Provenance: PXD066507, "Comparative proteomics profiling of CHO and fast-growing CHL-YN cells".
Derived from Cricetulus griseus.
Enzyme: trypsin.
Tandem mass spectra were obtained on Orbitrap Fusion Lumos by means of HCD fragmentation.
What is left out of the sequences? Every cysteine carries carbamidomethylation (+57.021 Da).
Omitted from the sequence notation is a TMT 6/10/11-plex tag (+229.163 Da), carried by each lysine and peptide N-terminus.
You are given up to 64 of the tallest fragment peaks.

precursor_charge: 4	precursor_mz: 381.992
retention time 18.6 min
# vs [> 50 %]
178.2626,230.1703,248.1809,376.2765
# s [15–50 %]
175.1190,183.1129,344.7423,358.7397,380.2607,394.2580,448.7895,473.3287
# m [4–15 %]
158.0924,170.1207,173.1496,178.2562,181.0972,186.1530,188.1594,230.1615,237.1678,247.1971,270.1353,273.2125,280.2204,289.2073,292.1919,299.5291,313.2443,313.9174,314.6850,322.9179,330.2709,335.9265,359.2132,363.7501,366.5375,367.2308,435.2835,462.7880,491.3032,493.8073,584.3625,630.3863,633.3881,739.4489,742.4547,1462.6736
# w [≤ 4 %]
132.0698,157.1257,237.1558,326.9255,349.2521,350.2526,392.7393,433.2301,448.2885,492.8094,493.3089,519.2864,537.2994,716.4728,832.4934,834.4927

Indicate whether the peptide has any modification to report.
Modifications to report: none.

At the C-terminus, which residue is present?
Lysine (K).

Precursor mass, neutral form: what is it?
Using (m/z − 1.00728) × 4, the mass is 1523.939 Da.

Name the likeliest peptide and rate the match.
EKAHQPK - 99%

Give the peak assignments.
376.2765 (y(1)) | 473.3287 (y(2)) | 237.1678 (y(2)²⁺) | 359.2132 (b(1)) | 716.4728 (b(2)) | 358.7397 (b(2)²⁺) | 394.2580 (b(3)²⁺) | 462.7880 (b(4)²⁺) | 584.3625 (y(3)-NH3) | 230.1703 (intact tag)

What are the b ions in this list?
b1, b2, b3 and b4.

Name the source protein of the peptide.
Zinc transporter ZIP8-like protein (H671_1g2188, A0A061IL00), residues 240 to 246 (shared; other genes: 2).

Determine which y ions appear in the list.
y1 and y2.